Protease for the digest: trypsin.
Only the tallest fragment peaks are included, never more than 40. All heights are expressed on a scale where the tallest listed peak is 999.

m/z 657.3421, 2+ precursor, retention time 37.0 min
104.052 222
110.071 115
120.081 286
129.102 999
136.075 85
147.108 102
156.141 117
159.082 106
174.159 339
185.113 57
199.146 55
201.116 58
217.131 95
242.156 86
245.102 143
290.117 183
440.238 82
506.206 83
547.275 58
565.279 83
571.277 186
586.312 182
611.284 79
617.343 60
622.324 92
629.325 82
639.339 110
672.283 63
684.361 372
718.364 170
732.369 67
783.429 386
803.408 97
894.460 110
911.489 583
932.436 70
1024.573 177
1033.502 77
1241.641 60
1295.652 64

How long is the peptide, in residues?
12 residues long.

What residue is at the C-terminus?
Arginine (R)

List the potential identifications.
SAMIQVLMAGHR
Est. probability: 0.99

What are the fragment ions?
104.052 -> imm M, 110.071 -> imm H, 290.117 -> b3, 440.238 -> y4, 571.277 -> y5, 684.361 -> y6, 783.429 -> y7, 894.460 -> y8-NH3, 911.489 -> y8, 1024.573 -> y9

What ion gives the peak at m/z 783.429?
The peak at m/z 783.429 is assigned to y7, which represents the last 7 residues (VLMAGHR), charge 1+.